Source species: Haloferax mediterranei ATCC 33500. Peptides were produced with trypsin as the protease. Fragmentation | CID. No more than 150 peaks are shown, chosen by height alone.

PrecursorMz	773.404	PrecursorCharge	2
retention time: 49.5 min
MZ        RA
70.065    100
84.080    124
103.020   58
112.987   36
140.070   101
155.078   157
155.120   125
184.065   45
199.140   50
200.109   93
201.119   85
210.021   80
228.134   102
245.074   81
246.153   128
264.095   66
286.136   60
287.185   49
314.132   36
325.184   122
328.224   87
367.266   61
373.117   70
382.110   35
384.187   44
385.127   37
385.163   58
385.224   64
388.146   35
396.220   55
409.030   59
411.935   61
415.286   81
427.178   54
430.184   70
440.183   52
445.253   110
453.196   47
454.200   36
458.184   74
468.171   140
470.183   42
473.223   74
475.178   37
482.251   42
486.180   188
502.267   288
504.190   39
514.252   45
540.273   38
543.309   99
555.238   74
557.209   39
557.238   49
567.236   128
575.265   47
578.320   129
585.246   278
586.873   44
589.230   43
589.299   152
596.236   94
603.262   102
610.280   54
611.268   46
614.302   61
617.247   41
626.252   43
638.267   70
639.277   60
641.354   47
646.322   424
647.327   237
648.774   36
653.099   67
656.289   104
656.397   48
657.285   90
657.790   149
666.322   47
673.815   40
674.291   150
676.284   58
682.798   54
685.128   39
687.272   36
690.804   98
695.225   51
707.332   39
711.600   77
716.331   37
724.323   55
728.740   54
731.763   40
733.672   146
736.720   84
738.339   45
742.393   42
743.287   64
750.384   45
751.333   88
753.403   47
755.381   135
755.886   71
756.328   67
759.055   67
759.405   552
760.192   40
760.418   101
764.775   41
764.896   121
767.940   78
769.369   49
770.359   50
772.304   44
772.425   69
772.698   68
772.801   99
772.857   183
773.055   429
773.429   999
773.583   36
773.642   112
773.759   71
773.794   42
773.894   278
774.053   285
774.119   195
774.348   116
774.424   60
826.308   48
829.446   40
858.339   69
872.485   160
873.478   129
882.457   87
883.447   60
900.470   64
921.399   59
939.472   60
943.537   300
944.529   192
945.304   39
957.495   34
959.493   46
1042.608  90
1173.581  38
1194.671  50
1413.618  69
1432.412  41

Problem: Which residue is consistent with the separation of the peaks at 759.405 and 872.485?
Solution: Between the peaks lies a gap of 113.080, matching leucine or isoleucine (L/I), for which the residue mass is 113.084.

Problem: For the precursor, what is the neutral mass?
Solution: Subtract 1.00728 from the m/z and multiply the result by 2: 1544.793 Da.

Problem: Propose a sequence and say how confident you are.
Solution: EDASTVALIGSGAQAR [90%]

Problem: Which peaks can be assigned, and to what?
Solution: 246.153 -> y2, 445.253 -> y4, 502.267 -> y5, 589.299 -> y6, 646.322 -> y7, 759.405 -> y8, 872.485 -> y9, 943.537 -> y10, 1042.608 -> y11, 245.074 -> b2, 504.190 -> b5, 603.262 -> b6, 674.291 -> b7, 900.470 -> b9, 957.495 -> b10, 742.393 -> y8-NH3, 385.127 -> b4-H2O, 486.180 -> b5-H2O, 585.246 -> b6-H2O, 656.289 -> b7-H2O, 769.369 -> b8-H2O, 882.457 -> b9-H2O, 939.472 -> b10-H2O, 575.265 -> a6, 764.896 -> parent-NH3(2+), 647.327 -> y7 M+1

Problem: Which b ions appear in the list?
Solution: b2, b5, b6, b7, b9 and b10.

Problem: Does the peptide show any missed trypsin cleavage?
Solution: There are none.